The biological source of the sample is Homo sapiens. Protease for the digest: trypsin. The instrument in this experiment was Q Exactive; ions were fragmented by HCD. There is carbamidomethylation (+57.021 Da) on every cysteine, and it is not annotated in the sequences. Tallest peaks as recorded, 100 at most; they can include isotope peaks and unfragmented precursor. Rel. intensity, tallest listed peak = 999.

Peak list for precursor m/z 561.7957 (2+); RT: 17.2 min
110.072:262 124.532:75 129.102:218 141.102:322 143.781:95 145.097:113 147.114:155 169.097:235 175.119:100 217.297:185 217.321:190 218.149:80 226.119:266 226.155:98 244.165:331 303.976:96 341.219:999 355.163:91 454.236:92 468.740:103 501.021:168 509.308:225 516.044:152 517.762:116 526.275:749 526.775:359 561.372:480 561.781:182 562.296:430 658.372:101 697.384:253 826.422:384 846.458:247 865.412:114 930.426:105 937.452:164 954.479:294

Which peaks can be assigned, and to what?
129.102: y1-H2O, 141.102: a2, 147.114: y1, 169.097: b2, 226.119: internal PQ, 226.155: y2-H2O, 244.165: y2, 341.219: y3, 355.163: internal PQE, 468.740: y9-H2O(2+), 509.308: y5, 517.762: y10-NH3(2+), 526.275: y10(2+), 526.775: y10(2+)+i, 697.384: y7, 826.422: y8, 937.452: y9-NH3, 954.479: y9

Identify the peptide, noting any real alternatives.
APQESTPAPPK
ID confidence: confident, 99%